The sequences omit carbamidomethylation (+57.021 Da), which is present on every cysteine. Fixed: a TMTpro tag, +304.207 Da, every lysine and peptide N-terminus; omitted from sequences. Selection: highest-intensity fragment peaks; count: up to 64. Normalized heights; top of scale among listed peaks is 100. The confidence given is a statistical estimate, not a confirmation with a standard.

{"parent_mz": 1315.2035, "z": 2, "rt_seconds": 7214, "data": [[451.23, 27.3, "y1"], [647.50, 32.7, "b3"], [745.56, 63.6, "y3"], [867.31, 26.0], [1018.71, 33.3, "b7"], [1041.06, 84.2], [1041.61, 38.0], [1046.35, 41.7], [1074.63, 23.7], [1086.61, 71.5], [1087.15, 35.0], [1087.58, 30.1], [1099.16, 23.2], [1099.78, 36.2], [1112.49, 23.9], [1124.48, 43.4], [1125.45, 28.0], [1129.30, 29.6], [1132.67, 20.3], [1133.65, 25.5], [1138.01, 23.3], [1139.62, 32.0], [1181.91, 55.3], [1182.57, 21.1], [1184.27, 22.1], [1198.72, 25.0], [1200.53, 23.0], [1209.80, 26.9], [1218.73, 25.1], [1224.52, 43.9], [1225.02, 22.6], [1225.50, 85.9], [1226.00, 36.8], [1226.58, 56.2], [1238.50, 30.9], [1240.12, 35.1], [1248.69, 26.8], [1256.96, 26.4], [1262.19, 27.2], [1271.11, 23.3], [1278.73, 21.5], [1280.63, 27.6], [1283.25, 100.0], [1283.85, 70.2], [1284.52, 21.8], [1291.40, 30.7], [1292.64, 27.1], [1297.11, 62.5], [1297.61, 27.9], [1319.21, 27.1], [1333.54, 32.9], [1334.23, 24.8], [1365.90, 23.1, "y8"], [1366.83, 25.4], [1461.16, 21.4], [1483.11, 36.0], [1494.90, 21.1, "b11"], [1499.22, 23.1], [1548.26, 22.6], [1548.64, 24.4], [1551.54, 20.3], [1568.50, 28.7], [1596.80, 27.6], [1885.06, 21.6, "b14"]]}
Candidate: NLDSNAVM[Oxidation]VMVNYIFFK
Match confidence: possible, 45%
Also possible: NLDSNAVMVM[Oxidation]VNYIFFK [possible, 45%]
The peaks do not settle the modification site.

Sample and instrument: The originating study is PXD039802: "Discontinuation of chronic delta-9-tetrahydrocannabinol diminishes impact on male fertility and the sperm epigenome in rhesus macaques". The sample comes from Macaca mulatta. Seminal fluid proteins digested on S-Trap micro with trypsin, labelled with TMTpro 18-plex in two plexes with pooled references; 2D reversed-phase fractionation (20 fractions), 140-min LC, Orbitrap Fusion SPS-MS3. The digest was prepared with trypsin. Recorded on Orbitrap Fusion. Fragment m/z values are accurate only to about 0.5.